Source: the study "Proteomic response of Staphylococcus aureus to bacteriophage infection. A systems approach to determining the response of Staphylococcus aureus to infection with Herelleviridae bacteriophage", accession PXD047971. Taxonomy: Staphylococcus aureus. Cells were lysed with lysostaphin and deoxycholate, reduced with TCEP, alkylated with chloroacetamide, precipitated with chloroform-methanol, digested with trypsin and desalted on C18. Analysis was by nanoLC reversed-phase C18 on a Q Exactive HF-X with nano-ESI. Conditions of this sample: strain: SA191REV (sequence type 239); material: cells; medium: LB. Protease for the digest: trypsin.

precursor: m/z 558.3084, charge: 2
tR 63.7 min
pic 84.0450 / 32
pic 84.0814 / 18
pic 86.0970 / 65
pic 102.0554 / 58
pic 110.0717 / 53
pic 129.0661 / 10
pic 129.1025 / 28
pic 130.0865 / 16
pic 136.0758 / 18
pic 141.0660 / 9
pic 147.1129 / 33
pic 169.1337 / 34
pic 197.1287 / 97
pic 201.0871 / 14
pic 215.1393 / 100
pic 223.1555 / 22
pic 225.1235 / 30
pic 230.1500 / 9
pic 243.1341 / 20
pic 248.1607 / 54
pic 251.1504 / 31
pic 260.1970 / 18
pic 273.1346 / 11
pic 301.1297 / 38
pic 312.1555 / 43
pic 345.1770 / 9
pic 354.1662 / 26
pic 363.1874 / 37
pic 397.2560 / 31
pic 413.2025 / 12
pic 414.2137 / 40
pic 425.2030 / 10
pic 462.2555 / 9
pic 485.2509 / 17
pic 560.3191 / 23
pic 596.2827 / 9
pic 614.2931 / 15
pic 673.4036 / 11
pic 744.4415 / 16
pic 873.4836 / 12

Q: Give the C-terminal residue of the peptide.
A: Lysine, written K.

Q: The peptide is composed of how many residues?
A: The peptide is 9 residues long.

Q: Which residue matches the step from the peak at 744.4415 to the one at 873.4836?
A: The gap is 129.0421, which matches glutamate (E), residue mass 129.0426.

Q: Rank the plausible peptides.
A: ELEALYHIK
Confidence: very strong, 99%

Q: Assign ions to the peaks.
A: 84.0450 -> Imm-E-H2O; 84.0814 -> Imm-K-NH3; 86.0970 -> Imm-L/I; 102.0554 -> a1+; 110.0717 -> Imm-H; 129.1025 -> y1-H2O+; 130.0865 -> y1-NH3+; 136.0758 -> Imm-Y; 147.1129 -> y1+; 201.0871 -> EA internal; 215.1393 -> a2+; 223.1555 -> HI-CO internal; 225.1235 -> b2-H2O+; 243.1341 -> b2+; 251.1504 -> HI internal; 260.1970 -> y2+; 273.1346 -> YH-CO internal; 301.1297 -> YH internal; 354.1662 -> b3-H2O+; 397.2560 -> y3+; 414.2137 -> LYH internal; 425.2030 -> b4-H2O+; 485.2509 -> b8++; 560.3191 -> y4+; 673.4036 -> y5+; 744.4415 -> y6+; 873.4836 -> y7+

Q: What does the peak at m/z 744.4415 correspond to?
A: That peak, m/z 744.4415, is y6+: the last 6 residues (ALYHIK), charge 1+.

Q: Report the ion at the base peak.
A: m/z 215.1393 is assigned as a2+, that is, the first 2 residues (EL), charge 1+, minus CO.

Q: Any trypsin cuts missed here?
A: There are none.